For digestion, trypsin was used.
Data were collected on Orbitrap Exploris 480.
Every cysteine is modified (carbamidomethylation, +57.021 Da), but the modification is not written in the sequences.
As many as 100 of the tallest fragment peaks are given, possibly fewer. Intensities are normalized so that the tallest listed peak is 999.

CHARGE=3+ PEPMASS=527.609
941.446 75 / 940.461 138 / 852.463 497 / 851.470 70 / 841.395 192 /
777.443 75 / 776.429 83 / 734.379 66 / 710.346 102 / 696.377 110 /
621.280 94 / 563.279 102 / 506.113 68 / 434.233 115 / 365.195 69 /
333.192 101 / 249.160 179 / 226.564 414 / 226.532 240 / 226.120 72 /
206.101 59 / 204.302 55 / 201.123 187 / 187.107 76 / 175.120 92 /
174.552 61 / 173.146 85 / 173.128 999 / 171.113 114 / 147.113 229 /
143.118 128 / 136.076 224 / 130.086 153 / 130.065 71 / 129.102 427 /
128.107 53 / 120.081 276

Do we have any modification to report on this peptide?
No, nothing to report.

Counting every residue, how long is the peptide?
Peptide length = 14 residues.

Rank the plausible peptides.
1) LGLNDKVMFETTGR (0.99)

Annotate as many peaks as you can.
120.081 (imm. F); 143.118 (a2); 171.113 (b2); 175.120 (y1); 333.192 (y3); 434.233 (y4); 563.279 (y5); 710.346 (y6); 734.379 (y13²⁺); 841.395 (y7); 940.461 (y8)